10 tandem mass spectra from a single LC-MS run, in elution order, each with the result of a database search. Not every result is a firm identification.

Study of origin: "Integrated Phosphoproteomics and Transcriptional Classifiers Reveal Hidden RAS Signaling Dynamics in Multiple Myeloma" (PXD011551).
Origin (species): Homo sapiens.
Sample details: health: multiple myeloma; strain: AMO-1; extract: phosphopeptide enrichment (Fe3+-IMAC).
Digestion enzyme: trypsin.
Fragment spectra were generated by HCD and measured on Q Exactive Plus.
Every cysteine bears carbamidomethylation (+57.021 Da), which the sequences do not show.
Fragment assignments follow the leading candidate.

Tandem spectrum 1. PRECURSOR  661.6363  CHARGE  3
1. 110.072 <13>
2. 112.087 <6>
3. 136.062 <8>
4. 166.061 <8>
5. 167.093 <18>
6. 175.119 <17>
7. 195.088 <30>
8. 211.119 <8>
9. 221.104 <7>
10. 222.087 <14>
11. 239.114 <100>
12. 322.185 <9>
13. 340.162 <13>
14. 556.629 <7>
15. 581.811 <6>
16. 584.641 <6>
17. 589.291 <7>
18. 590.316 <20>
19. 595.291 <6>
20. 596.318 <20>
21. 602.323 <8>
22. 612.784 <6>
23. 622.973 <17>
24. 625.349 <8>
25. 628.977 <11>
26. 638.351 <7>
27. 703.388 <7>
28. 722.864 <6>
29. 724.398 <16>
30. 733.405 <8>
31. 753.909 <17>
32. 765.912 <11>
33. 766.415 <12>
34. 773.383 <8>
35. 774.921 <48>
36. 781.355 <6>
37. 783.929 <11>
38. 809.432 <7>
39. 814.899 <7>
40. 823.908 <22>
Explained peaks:
| m/z | ion |
|---|---|
| 239.114 | b2 |
| 823.908 | y16-H3PO4++ |
| 175.119 | y1 |
| 340.162 | b3 |
| 110.072 | Imm-H |
| 628.977 | parent-H3PO4+++ |
| 322.185 | y6++ |
| 211.119 | a2 |
| 773.383 | y15-H3PO4++ |
| 625.349 | y6-H2O |
| 221.104 | b2-H2O |
| 809.432 | y8-H3PO4 |
| 595.291 | y11-H3PO4++ |
| 112.087 | Imm-R-NH3 |
| 722.864 | y14-H3PO4++ |
Peptide matches:
1. THTTALAGRS[Phospho]PS[Phospho]PASGRR: 0.70
2. THTTALAGRS[Phospho]PSPAS[Phospho]GRR: 0.05
3. something else: 0.25
Positional isomers that this scan does not fully resolve.
Precursor neutral mass: 1981.887 Da

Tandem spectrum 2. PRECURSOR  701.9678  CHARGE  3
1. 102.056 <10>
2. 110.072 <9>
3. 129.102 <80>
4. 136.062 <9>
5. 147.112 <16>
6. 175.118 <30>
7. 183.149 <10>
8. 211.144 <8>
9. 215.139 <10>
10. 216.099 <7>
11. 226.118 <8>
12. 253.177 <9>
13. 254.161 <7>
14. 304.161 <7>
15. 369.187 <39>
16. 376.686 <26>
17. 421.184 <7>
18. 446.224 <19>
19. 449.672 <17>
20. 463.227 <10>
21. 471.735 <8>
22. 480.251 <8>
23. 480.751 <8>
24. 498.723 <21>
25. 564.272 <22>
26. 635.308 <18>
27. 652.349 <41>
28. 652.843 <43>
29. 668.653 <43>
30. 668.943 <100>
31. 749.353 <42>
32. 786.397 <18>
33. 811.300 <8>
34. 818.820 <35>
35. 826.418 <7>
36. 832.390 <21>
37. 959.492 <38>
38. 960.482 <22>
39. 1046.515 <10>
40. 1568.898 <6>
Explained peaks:
| m/z | ion |
|---|---|
| 749.353 | y8 |
| 959.492 | y10 |
| 175.118 | y1 |
| 564.272 | y6 |
| 635.308 | y7 |
| 449.672 | b9++ |
| 1046.515 | y11 |
| 463.227 | y5 |
| 471.735 | y10-NH3++ |
| 811.300 | b8 |
| 480.751 | y10++ isotope |
| 480.251 | y10++ |
Peptide matches:
1. RSS[Phospho]GATGNSCSPLNATSGSGR: 0.30
2. RS[Phospho]SGATGNSCSPLNATSGSGR: 0.30
3. RSSGAT[Phospho]GNSCSPLNATSGSGR: 0.20
4. RSSGATGNS[Phospho]CSPLNATSGSGR: 0.05
Positional isomers that this scan does not fully resolve.
Precursor neutral mass: 2102.882 Da

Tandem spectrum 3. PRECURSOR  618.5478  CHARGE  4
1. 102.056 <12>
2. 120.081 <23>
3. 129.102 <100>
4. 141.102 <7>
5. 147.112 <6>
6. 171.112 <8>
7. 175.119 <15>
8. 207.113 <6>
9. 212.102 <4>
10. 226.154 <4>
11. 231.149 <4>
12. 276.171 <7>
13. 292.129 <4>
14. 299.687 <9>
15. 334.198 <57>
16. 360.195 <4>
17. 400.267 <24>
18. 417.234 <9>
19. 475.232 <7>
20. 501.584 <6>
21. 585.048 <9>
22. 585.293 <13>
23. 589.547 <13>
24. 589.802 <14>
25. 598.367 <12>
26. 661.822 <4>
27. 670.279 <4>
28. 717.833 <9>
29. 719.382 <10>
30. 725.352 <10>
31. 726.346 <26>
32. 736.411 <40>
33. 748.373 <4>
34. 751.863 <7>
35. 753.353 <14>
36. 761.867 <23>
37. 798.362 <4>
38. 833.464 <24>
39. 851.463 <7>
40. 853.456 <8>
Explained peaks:
| m/z | ion |
|---|---|
| 334.198 | y6-H3PO4++ |
| 726.346 | b14++ |
| 400.267 | y3 |
| 120.081 | Imm-F |
| 761.867 | b15++ |
| 175.119 | y1 |
| 753.353 | b15-NH3++ |
| 589.802 | b11++ |
| 598.367 | y5 |
| 102.056 | Imm-E |
| 717.833 | b14-NH3++ |
| 299.687 | y5++ |
| 853.456 | b8 |
| 276.171 | b2 |
| 475.232 | y8++ |
| 292.129 | internal-FSG |
| 226.154 | internal-KP |
| 212.102 | internal-PN |
| 661.822 | b13++ |
Peptide matches:
1. KFSGFSAKPNNSGEAPSS[Phospho]PTPKR: 0.95
Mass error: -0.9 ppm; Share of listed intensity explained: 48%; Bond coverage: 9 of 22; Precursor neutral mass: 2470.162 Da

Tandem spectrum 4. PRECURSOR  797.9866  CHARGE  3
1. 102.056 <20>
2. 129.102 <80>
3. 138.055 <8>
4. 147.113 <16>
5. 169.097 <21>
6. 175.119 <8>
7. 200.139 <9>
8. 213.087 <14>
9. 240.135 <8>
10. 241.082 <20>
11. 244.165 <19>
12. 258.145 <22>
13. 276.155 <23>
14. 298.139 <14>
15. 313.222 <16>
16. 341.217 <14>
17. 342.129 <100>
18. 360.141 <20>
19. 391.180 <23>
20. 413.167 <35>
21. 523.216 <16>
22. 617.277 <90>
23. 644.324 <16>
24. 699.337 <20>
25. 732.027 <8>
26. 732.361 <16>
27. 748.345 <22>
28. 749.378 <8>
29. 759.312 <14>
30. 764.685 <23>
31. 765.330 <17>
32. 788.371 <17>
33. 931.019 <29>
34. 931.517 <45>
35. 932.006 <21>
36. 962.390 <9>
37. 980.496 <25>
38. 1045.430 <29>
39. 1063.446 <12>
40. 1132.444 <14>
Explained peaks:
| m/z | ion |
|---|---|
| 342.129 | internal-PED |
| 617.277 | y5 |
| 129.102 | y1-H2O |
| 1045.430 | b10-H2O |
| 391.180 | y3 |
| 276.155 | y2 |
| 258.145 | y2-H2O |
| 102.056 | Imm-E |
| 788.371 | b8 |
| 765.330 | parent-H3PO4+++ |
| 147.113 | y1 |
| 313.222 | b3 |
| 523.216 | b10-H2O++ |
| 644.324 | b6 |
| 1132.444 | y20++ |
| 1063.446 | b10 |
| 962.390 | y8 |
| 200.139 | b2 |
Peptide matches:
1. KAISEDSGCDSVT[Phospho]DTEPEDEK: 0.35
2. KAISEDS[Phospho]GCDSVTDTEPEDEK: 0.35
3. KAISEDSGCDS[Phospho]VTDTEPEDEK: 0.30
Positional isomers that this scan does not fully resolve.
Precursor neutral mass: 2390.938 Da

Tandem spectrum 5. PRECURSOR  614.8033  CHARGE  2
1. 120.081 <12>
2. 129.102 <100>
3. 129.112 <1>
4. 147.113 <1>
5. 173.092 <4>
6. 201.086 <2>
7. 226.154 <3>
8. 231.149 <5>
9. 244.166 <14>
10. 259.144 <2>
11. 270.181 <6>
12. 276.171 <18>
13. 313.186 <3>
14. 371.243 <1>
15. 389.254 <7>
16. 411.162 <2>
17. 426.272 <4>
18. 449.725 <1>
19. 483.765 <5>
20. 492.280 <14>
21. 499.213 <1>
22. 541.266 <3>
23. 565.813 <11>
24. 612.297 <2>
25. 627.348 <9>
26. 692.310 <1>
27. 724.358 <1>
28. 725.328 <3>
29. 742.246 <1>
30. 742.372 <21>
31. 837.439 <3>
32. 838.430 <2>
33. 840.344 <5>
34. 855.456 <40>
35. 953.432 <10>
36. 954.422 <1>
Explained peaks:
| m/z | ion |
|---|---|
| 129.102 | y1-H2O |
| 855.456 | y8-H3PO4 |
| 742.372 | y7-H3PO4 |
| 276.171 | b2 |
| 244.166 | y2 |
| 492.280 | y9-H3PO4++ |
| 120.081 | Imm-F |
| 565.813 | parent-H3PO4++ |
| 953.432 | y8 |
| 627.348 | y6-H3PO4 |
| 389.254 | b3 |
| 840.344 | y7 |
| 426.272 | y4-H3PO4 |
| 313.186 | y3-H3PO4 |
| 725.328 | y6 |
| 541.266 | y9++ |
| 226.154 | y2-H2O |
| 259.144 | b2-NH3 |
| 411.162 | y3 |
| 371.243 | b3-H2O |
| 147.113 | y1 |
Peptide matches:
1. FKIDSNIS[Phospho]PK: 0.99
Mass error: +1.6 ppm; Share of listed intensity explained: 88%; Bond coverage: 7 of 9; Precursor neutral mass: 1227.592 Da

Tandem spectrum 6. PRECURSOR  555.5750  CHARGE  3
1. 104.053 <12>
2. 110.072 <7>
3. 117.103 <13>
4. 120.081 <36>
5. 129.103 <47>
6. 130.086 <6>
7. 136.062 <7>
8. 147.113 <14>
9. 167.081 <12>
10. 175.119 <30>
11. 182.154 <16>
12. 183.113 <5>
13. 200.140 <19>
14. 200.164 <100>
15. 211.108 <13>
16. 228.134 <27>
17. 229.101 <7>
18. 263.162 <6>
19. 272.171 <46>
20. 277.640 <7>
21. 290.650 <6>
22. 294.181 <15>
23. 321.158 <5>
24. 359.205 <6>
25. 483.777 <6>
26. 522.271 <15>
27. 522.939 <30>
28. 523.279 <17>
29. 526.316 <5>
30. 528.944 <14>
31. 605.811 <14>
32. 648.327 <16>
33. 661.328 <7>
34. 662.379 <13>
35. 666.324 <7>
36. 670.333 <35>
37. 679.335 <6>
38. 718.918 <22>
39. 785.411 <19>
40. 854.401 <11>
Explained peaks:
| m/z | ion |
|---|---|
| 129.103 | y1-H2O |
| 120.081 | Imm-F |
| 228.134 | b2 |
| 200.140 | a2 |
| 648.327 | y6-H2O |
| 522.271 | y4 |
| 294.181 | y2 |
| 147.113 | y1 |
| 211.108 | b2-NH3 |
| 104.053 | Imm-M |
| 854.401 | y8 |
| 666.324 | y6 |
| 130.086 | y1-NH3 |
Peptide matches:
1. VQMTS[Phospho]PSSTGSPMFK: 0.65
2. VQMTSPS[Phospho]STGSPMFK: 0.10
3. VQMT[Phospho]SPSSTGSPMFK: 0.10
4. something else: 0.15
Positional isomers that this scan does not fully resolve.
Precursor neutral mass: 1663.703 Da

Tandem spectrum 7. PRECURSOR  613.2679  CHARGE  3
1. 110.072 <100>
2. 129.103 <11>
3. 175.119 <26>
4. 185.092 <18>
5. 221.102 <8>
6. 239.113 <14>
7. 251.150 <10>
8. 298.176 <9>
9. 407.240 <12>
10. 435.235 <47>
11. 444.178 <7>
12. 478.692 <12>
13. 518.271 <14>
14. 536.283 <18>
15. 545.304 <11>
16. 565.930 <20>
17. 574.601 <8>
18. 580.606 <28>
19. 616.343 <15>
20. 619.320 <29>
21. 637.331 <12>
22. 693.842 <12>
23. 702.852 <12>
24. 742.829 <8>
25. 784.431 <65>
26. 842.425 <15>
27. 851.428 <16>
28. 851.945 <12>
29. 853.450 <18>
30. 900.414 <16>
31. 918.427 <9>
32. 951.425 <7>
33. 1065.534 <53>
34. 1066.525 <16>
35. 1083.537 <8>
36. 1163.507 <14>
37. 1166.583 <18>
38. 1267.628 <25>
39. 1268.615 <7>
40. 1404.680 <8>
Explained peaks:
| m/z | ion |
|---|---|
| 110.072 | Imm-H |
| 784.431 | y7 |
| 1065.534 | y10-H3PO4 |
| 580.606 | parent-H3PO4+++ |
| 175.119 | y1 |
| 853.450 | y8-H3PO4 |
| 616.343 | y5 |
| 239.113 | internal-HT |
| 1163.507 | y10 |
| 478.692 | b9-H3PO4++ |
| 545.304 | y4 |
| 251.150 | internal-LH |
| 742.829 | y13-H3PO4++ |
| 221.102 | internal-HT-H2O |
| 951.425 | y8 |
Peptide matches:
1. AALHTT[Phospho]PDS[Phospho]PAAQLER: 0.60
2. AALHT[Phospho]TPDS[Phospho]PAAQLER: 0.30
Positional isomers that this scan does not fully resolve.
Precursor neutral mass: 1836.782 Da

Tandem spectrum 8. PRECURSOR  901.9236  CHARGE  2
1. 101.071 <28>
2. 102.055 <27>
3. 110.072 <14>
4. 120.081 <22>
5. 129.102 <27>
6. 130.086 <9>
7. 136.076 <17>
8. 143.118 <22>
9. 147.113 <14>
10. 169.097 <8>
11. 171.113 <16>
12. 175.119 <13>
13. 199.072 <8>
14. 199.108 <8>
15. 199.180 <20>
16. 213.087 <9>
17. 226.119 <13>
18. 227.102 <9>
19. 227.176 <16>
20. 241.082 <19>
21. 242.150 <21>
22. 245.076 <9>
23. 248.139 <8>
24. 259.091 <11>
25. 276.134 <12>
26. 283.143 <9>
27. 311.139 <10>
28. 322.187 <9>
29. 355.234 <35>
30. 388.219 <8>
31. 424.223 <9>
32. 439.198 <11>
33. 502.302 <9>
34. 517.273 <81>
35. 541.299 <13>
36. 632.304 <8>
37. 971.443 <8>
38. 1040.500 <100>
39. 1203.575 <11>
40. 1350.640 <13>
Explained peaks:
| m/z | ion |
|---|---|
| 1040.500 | y10-H3PO4 |
| 517.273 | y5 |
| 355.234 | b3 |
| 101.071 | Imm-Q |
| 102.055 | Imm-E |
| 120.081 | Imm-F |
| 242.150 | internal-LQ |
| 199.180 | a2 |
| 136.076 | Imm-Y |
| 227.176 | b2 |
| 175.119 | y1 |
| 1350.640 | y12-H3PO4 |
| 276.134 | internal-QF |
| 439.198 | internal-QFY |
| 1203.575 | y11-H3PO4 |
| 311.139 | internal-FY |
| 283.143 | internal-FY-CO |
| 502.302 | b4 |
| 213.087 | internal-DP |
| 245.076 | internal-ED |
| 248.139 | internal-QF-CO |
| 169.097 | internal-PA |
| 632.304 | y6 |
Peptide matches:
1. LLQFYPS[Phospho]LEDPASSR: 0.99
Mass error: +2.1 ppm; Share of listed intensity explained: 70%; Bond coverage: 6 of 14; Precursor neutral mass: 1801.833 Da

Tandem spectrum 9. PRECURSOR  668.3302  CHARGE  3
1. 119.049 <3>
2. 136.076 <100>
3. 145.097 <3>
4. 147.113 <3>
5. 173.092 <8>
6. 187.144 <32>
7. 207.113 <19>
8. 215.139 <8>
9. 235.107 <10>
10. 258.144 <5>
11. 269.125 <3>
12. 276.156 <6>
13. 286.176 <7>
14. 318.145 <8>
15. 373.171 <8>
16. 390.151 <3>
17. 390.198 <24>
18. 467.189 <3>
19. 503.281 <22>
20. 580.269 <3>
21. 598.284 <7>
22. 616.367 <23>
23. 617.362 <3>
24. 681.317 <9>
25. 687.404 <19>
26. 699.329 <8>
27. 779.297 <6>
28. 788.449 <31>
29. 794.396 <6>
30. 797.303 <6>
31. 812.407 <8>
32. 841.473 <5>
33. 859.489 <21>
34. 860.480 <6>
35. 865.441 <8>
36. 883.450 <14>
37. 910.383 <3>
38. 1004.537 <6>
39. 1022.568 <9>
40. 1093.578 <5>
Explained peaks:
| m/z | ion |
|---|---|
| 136.076 | Imm-Y |
| 187.144 | a2 |
| 788.449 | y7 |
| 390.198 | y3 |
| 616.367 | y5 |
| 503.281 | y4 |
| 859.489 | y8 |
| 207.113 | internal-AY-CO |
| 687.404 | y6 |
| 883.450 | b9-H3PO4 |
| 235.107 | internal-AY |
| 1022.568 | y9 |
| 215.139 | b2 |
| 699.329 | b7-H3PO4 |
| 812.407 | b8-H3PO4 |
| 373.171 | y3-NH3 |
| 173.092 | internal-AT |
| 598.284 | b6-H3PO4 |
| 286.176 | internal-TLA |
| 779.297 | b7-H2O |
| 276.156 | y2 |
| 1004.537 | y9-H2O |
| 797.303 | b7 |
| 841.473 | y8-H2O |
| 1093.578 | y10 |
| 258.144 | y2-H2O |
| 147.113 | y1 |
| 145.097 | internal-AT-CO |
| 910.383 | b8 |
Peptide matches:
1. TIS[Phospho]AQDTLAYATALLNEK: 0.95
Mass error: +1.4 ppm; Share of listed intensity explained: 89%; Bond coverage: 12 of 17; Precursor neutral mass: 2001.969 Da

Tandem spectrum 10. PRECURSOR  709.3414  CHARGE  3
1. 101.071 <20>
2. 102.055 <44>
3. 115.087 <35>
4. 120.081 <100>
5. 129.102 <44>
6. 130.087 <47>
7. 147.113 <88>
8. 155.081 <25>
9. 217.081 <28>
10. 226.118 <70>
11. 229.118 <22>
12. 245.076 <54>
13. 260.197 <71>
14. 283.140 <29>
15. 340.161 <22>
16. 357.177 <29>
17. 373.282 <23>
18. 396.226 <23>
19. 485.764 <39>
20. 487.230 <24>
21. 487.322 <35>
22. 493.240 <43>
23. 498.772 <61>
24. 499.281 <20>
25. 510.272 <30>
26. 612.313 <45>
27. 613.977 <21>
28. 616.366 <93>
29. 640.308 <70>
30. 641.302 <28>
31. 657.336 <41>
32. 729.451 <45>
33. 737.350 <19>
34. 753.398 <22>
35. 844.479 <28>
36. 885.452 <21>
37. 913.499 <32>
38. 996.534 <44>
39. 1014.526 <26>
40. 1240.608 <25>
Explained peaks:
| m/z | ion |
|---|---|
| 120.081 | Imm-F |
| 616.366 | y5 |
| 147.113 | y1 |
| 260.197 | y2 |
| 640.308 | b6-NH3 |
| 226.118 | internal-PQ |
| 245.076 | internal-DE |
| 130.087 | y1-NH3 |
| 729.451 | y6 |
| 129.102 | y1-H2O |
| 102.055 | Imm-E |
| 493.240 | b5-NH3 |
| 657.336 | b6 |
| 487.322 | y4 |
| 913.499 | y8-H3PO4 |
| 510.272 | b5 |
| 357.177 | internal-IEN |
| 283.140 | internal-GPQ |
| 217.081 | internal-DE-CO |
| 844.479 | y7 |
| 155.081 | internal-GP |
| 487.230 | internal-PQNF |
| 396.226 | b4 |
| 373.282 | y3 |
| 753.398 | b7-NH3 |
| 340.161 | internal-PQN |
| 229.118 | internal-ID |
| 885.452 | b8 |
| 101.071 | Imm-Q |
Peptide matches:
1. LGPQNFIDETS[Phospho]DIENLLK: 0.80
2. LGPQNFIDET[Phospho]SDIENLLK: 0.15
Positional isomers that this scan does not fully resolve.
Precursor neutral mass: 2125.002 Da